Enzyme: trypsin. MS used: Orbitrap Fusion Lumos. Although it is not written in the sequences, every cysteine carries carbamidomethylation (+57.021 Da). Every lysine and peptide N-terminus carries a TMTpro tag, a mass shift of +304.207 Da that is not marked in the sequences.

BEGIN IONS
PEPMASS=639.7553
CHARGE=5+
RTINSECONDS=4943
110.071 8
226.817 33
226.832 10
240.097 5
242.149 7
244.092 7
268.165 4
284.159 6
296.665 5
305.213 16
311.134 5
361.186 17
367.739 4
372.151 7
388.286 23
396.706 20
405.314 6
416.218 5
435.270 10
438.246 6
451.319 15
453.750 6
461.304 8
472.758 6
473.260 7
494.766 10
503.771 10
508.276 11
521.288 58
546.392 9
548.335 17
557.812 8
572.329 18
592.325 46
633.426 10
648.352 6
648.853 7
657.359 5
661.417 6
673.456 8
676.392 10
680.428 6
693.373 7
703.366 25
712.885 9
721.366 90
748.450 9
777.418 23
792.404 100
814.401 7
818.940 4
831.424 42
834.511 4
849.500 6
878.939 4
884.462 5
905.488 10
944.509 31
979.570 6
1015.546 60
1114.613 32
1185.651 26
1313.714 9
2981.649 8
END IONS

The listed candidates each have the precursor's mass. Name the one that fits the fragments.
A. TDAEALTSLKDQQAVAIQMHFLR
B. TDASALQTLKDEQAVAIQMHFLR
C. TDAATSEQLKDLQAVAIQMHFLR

A - TDAEALTSLKDQQAVAIQMHFLR. Match counts for b and y ions: 19 for A, 16 for B and 16 for C.

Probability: 99%
Assigned peaks: imm H = 110.071, int. IQ = 242.149, int. DQ = 244.092, cleaved tag = 305.213, int. DQQ = 372.151, y6++ = 416.218, y3+ = 435.270, y7++ = 472.758, y7++ M+1 = 473.260, y8++ = 508.276, b2+ = 521.288, int. LK = 546.392, int. KD = 548.335, y9++ = 557.812, y4+ = 572.329, b3+ = 592.325, int. SLK = 633.426, y11++ = 657.359, int. LKD = 661.417, int. KDQ = 676.392, a4+ = 693.373, y5+ = 703.366, b4+ = 721.366, int. SLKD = 748.450, b5+ = 792.404, y6-NH3+ = 814.401, y6+ = 831.424, b6+ = 905.488, y7+ = 944.509, y8+ = 1015.546, y9+ = 1114.613, y10+ = 1185.651, y11+ = 1313.714